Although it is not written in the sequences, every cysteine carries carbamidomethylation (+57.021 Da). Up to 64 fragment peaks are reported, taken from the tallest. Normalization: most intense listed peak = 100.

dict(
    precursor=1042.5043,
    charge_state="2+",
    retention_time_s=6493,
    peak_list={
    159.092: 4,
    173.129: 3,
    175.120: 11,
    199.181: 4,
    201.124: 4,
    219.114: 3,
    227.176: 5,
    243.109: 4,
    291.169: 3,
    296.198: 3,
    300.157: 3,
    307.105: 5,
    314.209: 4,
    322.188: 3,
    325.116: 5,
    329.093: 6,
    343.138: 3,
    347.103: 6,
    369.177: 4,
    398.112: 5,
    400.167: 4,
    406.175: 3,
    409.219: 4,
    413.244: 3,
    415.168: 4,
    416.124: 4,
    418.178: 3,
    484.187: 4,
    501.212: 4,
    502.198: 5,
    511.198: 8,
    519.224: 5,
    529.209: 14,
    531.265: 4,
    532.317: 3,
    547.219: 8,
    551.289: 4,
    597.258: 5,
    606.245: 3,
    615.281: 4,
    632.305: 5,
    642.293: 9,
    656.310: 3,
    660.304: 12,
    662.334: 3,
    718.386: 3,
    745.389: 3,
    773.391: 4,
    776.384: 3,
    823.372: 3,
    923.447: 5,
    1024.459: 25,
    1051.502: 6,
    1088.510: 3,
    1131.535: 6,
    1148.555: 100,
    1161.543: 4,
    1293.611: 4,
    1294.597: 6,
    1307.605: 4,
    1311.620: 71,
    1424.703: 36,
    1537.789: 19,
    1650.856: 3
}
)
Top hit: EGCSLLIYPGAFNMTTGPR [high, 99%]
Molecular formula: C91H142N24O28S2 | Precursor error: +3.5 ppm | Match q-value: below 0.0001 | Protein's organism: Bombyx mori | Observed mass: 2082.994 Da | Residues whose order the peaks leave open: E1-C3, S4-L5, G10-A11, F12-N13, M14-P18
Assignments: 1148.555 y11+ | 1311.620 y12+ | 1424.703 y13+ | 1537.789 y14+ | 529.209 b5-H2O+ | 660.304 b6+ | 175.120 y1+ | 642.293 b6-H2O+ | 547.219 b5+ | 329.093 b3-H2O+ | 1051.502 y10+ | 347.103 b3+ | 1294.597 y12-NH3+ | 1131.535 y11-NH3+ | 519.224 a5+ | 632.305 a6+ | 923.447 y8+ | 227.176 int(LL) | 1293.611 y12-H2O+ | 199.181 int(LL-CO) | 416.124 b4-H2O+ | 201.124 int(SL) | 314.209 int(SLL) | 773.391 b7+ | 173.129 int(SL-CO) | 418.178 int(GCSL) | 662.334 y6+ | 219.114 int(AF) | 745.389 a7+ | 656.310 y12++ | 296.198 int(SLL-H2O)

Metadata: Sample organism: Bombyx mori. Recorded for this sample: material: whole animal; time: pupa, day 3 post-pupation; stage: pupa. Digested with trypsin. Precursors were fragmented using HCD; instrument: Orbitrap Exploris 480.